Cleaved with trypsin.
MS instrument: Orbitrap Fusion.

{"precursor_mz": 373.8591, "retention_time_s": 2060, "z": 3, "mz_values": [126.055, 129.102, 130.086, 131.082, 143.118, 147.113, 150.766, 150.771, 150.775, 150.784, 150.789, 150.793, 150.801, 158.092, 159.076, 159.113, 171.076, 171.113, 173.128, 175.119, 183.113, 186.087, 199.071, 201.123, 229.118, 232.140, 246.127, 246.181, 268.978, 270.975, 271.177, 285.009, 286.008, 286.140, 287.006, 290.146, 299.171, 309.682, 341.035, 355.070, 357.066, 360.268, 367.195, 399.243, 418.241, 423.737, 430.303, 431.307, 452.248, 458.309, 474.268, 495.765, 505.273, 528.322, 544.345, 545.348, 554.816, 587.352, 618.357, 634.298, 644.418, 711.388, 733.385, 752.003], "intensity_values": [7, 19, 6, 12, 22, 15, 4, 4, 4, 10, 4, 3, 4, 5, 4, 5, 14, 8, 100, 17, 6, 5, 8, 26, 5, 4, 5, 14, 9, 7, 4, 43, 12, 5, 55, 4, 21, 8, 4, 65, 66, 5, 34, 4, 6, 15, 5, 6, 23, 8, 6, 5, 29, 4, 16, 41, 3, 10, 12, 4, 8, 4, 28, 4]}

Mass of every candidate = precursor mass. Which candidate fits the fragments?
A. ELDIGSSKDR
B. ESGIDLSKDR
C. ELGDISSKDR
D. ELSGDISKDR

It's B: ESGIDLSKDR. The number of matched b and y ions is 5 for A, 11 for B, 5 for C and 9 for D.

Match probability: 0.99
Fragment annotation:
* 367.195 = y6(2+)
* 505.273 = y4
* 733.385 = y6
* 452.248 = y8(2+)
* 175.119 = y1
* 423.737 = y7(2+)
* 618.357 = y5
* 199.071 = b2-H2O
* 309.682 = y5(2+)
* 418.241 = y3
* 286.140 = int(GID)
* 495.765 = y9(2+)
* 158.092 = y1-NH3
* 290.146 = y2